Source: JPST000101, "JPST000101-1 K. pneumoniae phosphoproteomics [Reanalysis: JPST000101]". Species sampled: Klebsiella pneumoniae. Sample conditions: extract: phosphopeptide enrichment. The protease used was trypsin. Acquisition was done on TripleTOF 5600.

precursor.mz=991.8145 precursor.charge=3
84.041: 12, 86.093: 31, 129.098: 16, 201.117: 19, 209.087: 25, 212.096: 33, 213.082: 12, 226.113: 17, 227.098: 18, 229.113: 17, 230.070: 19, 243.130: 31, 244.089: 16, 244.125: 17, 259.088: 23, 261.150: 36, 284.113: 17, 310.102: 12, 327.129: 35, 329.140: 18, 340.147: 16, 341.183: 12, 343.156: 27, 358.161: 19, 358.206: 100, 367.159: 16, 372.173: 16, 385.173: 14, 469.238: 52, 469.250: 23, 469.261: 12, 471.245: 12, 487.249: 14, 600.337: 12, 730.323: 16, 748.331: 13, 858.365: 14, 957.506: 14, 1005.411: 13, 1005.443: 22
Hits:
  FPEGTSEEQIDQTVNDLIEEVIEPNK: possible, 60%
Observed mass: 2972.422 Da
What each peak is: 244.125 y4^2; 340.147 int. EEV-H2O; 341.183 y3-NH3; 358.161 int. EEV; 358.206 y3; 372.173 int. IEE; 385.173 int. PEGT; 469.238 y4-H2O; 471.245 int. DLIE; 487.249 y4; 600.337 y5; 957.506 y8; 1005.411 b9